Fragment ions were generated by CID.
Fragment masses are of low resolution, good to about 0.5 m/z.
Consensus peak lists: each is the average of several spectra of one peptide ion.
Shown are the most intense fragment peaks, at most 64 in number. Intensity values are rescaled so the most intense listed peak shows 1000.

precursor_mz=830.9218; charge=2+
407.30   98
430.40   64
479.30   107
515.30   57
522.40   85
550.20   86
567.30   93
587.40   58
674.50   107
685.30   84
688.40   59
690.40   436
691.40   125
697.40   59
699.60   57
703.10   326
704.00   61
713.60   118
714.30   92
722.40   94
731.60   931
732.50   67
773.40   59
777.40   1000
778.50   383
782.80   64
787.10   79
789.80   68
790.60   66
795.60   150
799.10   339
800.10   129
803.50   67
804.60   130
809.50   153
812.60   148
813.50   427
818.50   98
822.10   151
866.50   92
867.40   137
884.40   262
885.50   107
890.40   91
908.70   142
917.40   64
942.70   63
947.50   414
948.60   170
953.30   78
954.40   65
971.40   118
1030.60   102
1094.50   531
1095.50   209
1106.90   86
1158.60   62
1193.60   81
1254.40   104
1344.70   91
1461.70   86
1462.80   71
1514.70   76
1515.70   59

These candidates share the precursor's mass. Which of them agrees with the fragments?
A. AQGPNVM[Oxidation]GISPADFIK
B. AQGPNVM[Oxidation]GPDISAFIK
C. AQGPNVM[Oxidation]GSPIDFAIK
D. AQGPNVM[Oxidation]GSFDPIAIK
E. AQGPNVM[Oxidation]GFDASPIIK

Select A (AQGPNVM[Oxidation]GISPADFIK). Matching b and y ions: 18 for A, 13 for B, 12 for C, 12 for D and 11 for E.

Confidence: high
Peaks accounted for:
mz,ion
777.40,y7
731.60,y14^2+
1094.50,y10
690.40,y6
947.50,y9
778.50,y7 M+1
703.10,y13^2+
884.40,b9
1095.50,y10 M+1
948.60,y9 M+1
822.10,prec-H2O^2+
795.60,y15^2+
867.40,b9-NH3
691.40,y6 M+1
971.40,b10
885.50,b9 M+1
407.30,y3
722.40,y14-H2O^2+
567.30,b6
714.30,b7
890.40,y8
1461.70,y14
550.20,b6-NH3
522.40,y4
1193.60,y11
953.30,b10-H2O
1514.70,b15
1462.80,y14 M+1
697.40,b7-NH3
1515.70,b15 M+1